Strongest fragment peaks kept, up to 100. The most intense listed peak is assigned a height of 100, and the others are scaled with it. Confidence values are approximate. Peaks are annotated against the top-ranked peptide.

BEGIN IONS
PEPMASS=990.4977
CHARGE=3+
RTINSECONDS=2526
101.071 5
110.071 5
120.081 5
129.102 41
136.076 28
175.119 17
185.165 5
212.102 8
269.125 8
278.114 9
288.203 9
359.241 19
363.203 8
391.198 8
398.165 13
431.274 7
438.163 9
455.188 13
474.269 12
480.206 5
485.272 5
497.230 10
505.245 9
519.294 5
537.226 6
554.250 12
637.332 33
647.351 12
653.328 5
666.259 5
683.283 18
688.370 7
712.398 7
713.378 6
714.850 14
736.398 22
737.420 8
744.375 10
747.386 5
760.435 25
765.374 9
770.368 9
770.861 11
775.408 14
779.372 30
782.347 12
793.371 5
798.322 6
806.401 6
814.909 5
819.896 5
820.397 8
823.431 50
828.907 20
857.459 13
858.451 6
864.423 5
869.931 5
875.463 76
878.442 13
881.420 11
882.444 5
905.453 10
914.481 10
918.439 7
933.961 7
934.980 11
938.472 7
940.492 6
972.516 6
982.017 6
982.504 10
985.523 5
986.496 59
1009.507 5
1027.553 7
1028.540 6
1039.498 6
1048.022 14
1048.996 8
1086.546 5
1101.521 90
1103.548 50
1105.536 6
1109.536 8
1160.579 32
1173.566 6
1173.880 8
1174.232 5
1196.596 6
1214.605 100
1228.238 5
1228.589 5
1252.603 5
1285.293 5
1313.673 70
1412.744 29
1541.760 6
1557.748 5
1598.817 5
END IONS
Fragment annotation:
101.071 → Imm-Q
136.076 → Imm-Y
175.119 → y1
212.102 → PN internal
269.125 → GPN internal
278.114 → b3
288.203 → y2
359.241 → y3
363.203 → a4
391.198 → b4
398.165 → PNGE internal
474.269 → y4
485.272 → KQLD internal
519.294 → b5
637.332 → y5
647.351 → b6
714.850 → b14^2+
736.398 → y6
760.435 → b7
770.368 → b15-18^2+
770.861 → b15-17^2+
779.372 → b15^2+
806.401 → y7-17
819.896 → b16-18^2+
820.397 → b16-17^2+
823.431 → y7
828.907 → b16^2+
857.459 → b8-18
869.931 → b17-17^2+
875.463 → b8
878.442 → b17^2+
905.453 → y16^2+
933.961 → y17^2+
934.980 → b18^2+
972.516 → b9
986.496 → y8
1039.498 → y19-17^2+
1048.022 → y19^2+
1101.521 → y9
1103.548 → b10
1105.536 → y20^2+
1160.579 → b11
1196.596 → y10-18
1214.605 → y10
1313.673 → y11
1412.744 → y12
1557.748 → b15
1598.817 → y14
Sequence: YGGLKQLDPMGPNGEVVLDYSVYDAIR 99%
Modified residues: none; Molecular formula: C133H205N33O42S; Intensity explained: 71%; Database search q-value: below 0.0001; Source protein: Nucleotidyl transferase domain-containing protein (Amuc_0031, B2UL89); Location: 5-31; Observed mass: 2968.471 Da; Order taken from the database: Y1-G3, P12-N13

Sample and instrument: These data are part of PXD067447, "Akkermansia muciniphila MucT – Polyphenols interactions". Taxonomy: Akkermansia muciniphila ATCC BAA-835. The sample: strain: MucT (ATCC BAA-835); material: cells; medium: basal medium; treatment: vehicle control; time: 12 h. Cleavage enzyme: trypsin. MS2 spectra: HCD, acquired on Orbitrap Exploris 480.